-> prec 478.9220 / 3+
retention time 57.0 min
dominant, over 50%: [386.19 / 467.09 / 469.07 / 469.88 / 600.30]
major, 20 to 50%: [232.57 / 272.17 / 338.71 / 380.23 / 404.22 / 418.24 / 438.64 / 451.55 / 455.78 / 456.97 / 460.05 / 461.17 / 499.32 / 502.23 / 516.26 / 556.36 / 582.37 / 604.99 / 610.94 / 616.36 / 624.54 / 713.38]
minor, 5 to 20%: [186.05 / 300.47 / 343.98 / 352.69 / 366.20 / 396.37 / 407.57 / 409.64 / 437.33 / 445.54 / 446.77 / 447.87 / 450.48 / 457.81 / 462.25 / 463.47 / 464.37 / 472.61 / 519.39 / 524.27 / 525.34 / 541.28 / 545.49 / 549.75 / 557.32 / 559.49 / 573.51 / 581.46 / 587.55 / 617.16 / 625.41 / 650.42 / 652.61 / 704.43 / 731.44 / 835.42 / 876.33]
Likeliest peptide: GKLNQYMTLNPR, high
Modified residues: none; Elemental formula: C62H103N19O18S; Theoretical neutral mass: 1433.7449 Da; Explained intensity: 36%; Bond coverage: 7 of 11; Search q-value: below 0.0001; Protein match: Citrate synthase (citZ, A0A0H3K8Z0); Observed mass: 1433.744 Da
Assigned peaks: 600.30 -> y5, 386.19 -> y3, 469.07 -> b8(2+), 516.26 -> b9-H2O(2+), 499.32 -> y4, 460.05 -> y11(3+) or b8-H2O(2+), 418.24 -> b7(2+), 582.37 -> b10(2+) or y5-H2O, 272.17 -> y2, 352.69 -> b6(2+), 447.87 -> y7(2+), 186.05 -> b2, 731.44 -> y6, 541.28 -> b5, 524.27 -> b5-NH3, 704.43 -> b6, 366.20 -> y6(2+), 835.42 -> b7

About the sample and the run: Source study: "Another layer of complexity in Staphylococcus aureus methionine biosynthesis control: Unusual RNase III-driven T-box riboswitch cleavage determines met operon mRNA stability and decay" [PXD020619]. In terms of species, the sample is from Staphylococcus aureus subsp. aureus str. Newman. The protease used was trypsin. Fragmentation was done with CID. Fragment masses are of low resolution, good to about 0.5 m/z.